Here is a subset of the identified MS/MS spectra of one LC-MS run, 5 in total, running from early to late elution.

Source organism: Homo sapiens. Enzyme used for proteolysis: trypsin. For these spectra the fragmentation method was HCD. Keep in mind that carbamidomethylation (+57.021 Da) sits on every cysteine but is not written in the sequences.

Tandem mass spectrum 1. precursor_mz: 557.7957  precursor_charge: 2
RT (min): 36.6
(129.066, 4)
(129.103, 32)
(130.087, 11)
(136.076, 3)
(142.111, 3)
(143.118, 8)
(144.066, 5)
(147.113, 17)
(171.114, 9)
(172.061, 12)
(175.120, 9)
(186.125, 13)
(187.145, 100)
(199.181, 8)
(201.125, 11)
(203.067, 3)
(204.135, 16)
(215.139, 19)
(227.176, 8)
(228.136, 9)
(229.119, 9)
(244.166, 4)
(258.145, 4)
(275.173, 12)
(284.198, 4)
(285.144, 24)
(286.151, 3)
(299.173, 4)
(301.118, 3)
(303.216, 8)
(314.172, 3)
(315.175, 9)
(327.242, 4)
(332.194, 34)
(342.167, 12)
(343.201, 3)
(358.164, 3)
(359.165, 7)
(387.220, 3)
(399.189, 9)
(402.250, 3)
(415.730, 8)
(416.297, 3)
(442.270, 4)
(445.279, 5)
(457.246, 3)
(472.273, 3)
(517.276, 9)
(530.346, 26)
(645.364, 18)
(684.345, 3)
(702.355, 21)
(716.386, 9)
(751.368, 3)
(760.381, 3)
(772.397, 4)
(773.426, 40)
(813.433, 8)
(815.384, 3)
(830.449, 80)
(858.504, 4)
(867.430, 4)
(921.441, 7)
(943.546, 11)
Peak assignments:
147.113: y1 +K
303.216: y2 +R
416.297: y3 +I
530.346: y4 +N
645.364: y5 +D
773.426: y7 +GA
387.220: y7^2
830.449: y8 +G
415.730: y8^2
943.546: y9 +L
472.273: y9^2
172.061: b1 +(ac)-E
285.144: b2 +L
342.167: b3 +G
399.189: b4 +G
129.103: y1-18
130.087: y1-17
813.433: y8-17
144.066: a1
314.172: a3
129.066: internal GA
143.118: internal LG-28
171.114: internal LG
228.136: internal NI
299.173: internal LGGA
Top candidate: (ac)-ELGGADNIRK, 99%
Precursor error: -0.9 ppm | Protein's organism: Homo sapiens

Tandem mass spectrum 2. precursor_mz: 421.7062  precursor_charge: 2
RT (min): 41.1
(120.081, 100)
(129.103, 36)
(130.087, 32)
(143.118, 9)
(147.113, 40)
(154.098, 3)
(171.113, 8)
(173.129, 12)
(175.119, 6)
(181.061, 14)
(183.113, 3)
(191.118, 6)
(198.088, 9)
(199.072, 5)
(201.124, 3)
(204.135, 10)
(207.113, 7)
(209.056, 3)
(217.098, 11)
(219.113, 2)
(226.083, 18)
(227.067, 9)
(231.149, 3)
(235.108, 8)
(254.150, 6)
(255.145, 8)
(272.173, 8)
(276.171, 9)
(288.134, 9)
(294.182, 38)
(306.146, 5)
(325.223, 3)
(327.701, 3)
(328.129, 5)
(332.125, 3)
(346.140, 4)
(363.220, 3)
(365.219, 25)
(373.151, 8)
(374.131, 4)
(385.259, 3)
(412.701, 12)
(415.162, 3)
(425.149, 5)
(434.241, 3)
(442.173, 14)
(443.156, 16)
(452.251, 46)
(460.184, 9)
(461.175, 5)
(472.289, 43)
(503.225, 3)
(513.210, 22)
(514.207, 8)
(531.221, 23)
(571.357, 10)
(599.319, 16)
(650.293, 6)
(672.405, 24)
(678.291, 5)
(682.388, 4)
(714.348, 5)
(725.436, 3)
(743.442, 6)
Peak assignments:
147.113: y1 +K
294.182: y2 +F
365.219: y3 +A
452.251: y4 +S
599.319: y5 +F
714.348: y6 +D
129.103: y1-18
130.087: y1-17
276.171: y2-18
434.241: y4-18
226.083: b2-18
227.067: b2-17
373.151: b3-18
374.131: b3-17
460.184: b4-18
531.221: b5-18
678.291: b6-18
412.701: p-18^2
191.118: internal AF-28
207.113: internal FS-28
217.098: internal FS-18
219.113: internal AF
235.108: internal FS
288.134: internal FSA-18
306.146: internal FSA
120.081: imm F
Top candidate: QDFSAFK, 99%
Precursor error: +1.0 ppm | Protein's organism: Homo sapiens

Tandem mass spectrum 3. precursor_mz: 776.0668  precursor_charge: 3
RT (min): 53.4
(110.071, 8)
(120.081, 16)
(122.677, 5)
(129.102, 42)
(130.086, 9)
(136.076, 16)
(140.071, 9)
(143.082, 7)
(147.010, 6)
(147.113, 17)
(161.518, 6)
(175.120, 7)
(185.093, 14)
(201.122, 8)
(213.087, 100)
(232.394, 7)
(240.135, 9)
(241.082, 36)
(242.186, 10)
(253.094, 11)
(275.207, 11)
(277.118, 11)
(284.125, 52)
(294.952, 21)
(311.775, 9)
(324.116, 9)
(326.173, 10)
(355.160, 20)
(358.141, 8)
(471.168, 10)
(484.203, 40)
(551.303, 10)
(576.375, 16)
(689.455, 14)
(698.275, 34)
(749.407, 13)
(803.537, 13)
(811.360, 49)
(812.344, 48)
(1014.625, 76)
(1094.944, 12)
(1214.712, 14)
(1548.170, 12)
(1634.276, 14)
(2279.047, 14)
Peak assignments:
147.113: y1 +K
275.207: y2 +K
576.375: y5 +STI
689.455: y6 +I
1014.625: y9 +PDI
1214.712: y11 +AE
749.407: y14^2 +PDA
129.102: y1-18
130.086: y1-17
213.087: b2-17
471.168: b4-17
698.275: b7-18
811.360: b8-18
812.344: b8-17
143.082: internal AA
201.122: internal IS
242.186: internal IK
284.125: internal PDA
326.173: internal LPD
355.160: internal PDAA
484.203: internal PDAAE
Top candidate: QTEEGGNLPDAAEPDIISTIKK, 90%
Precursor error: +3.7 ppm | Protein's organism: Homo sapiens

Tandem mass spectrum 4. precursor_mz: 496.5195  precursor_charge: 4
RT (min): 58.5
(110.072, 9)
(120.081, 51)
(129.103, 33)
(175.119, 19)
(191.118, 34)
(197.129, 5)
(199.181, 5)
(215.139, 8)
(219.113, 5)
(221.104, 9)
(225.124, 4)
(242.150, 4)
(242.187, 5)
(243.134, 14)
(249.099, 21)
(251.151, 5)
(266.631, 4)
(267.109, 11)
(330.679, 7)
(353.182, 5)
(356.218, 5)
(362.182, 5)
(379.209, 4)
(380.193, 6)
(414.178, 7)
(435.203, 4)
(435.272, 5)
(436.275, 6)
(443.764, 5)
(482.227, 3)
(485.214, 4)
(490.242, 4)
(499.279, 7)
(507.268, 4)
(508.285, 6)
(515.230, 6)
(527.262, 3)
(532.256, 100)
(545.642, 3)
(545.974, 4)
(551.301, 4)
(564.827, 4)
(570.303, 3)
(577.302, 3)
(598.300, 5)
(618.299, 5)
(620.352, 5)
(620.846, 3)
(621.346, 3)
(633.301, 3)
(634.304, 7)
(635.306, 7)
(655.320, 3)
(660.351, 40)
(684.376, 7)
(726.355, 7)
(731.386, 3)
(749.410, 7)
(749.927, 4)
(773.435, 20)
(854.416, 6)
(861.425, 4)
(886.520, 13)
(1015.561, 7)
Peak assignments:
175.119: y1 +R
435.203: y3 +ME
532.256: y4 +P
266.631: y4^2
660.351: y5 +K
330.679: y5^2
773.435: y6 +I
886.520: y7 +L
443.764: y7^2
1015.561: y8 +E
508.285: y8^2
564.827: y9^2 +L
545.642: y13^3
219.113: b2 +AF
485.214: b4 +EH
598.300: b5 +L
726.355: b6 +Q
854.416: b7 +Q
515.230: y4-17
499.279: y8-18^2
684.376: y11-17^2
191.118: a2
570.303: a5
215.139: internal LE-28
225.124: internal LE-18
242.150: internal LQ
242.187: internal IK
243.134: internal LE
249.099: internal EH-18
251.151: internal HL
267.109: internal EH
356.218: internal LEL
362.182: internal EHL-18
379.209: internal HLQ
380.193: internal EHL
414.178: internal FEH
507.268: internal HLQQ
527.262: internal FEHL
110.072: imm H
120.081: imm F
545.974: y13^3 iso1
Top candidate: AFEHLQQLELIKPMER isolated at M+1, 90%
Protein's organism: Homo sapiens

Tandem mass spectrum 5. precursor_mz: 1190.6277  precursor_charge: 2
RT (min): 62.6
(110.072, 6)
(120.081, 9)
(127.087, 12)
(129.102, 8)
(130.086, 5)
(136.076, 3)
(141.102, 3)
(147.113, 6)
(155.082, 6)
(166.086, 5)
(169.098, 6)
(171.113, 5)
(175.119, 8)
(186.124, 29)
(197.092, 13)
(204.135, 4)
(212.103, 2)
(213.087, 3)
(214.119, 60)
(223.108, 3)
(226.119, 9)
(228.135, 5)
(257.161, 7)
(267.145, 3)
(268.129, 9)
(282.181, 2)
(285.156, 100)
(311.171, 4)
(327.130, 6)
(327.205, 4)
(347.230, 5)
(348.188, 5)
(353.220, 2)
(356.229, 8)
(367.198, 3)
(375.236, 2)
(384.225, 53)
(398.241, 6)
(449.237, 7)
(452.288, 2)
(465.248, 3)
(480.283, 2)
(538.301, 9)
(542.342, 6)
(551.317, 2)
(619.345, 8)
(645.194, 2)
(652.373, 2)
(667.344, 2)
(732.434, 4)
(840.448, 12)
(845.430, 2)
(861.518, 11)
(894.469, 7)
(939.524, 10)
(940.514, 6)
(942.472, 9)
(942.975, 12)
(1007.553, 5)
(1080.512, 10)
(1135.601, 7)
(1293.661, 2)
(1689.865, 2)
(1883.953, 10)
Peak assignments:
175.119: y1 +R
375.236: y3 +LS
538.301: y4 +Y
667.344: y5 +E
894.469: y7 +NL
1007.553: y8 +I
1135.601: y9 +Q
845.430: y15^2
1883.953: y17 +PP
942.472: y17^2
214.119: b2 +NV
285.156: b3 +A
384.225: b4 +V
197.092: b2-17
267.145: b3-18
268.129: b3-17
367.198: b4-17
480.283: b5-17
186.124: a2
257.161: a3
356.229: a4
127.087: internal PG-28
155.082: internal PG
171.113: internal VA
228.135: internal IN
110.072: imm H
136.076: imm Y
942.975: y17^2 iso1
Top candidate: NVAVIPPGTGMAHQINLEYLSR, 99%
Precursor error: +1.7 ppm | Protein's organism: Homo sapiens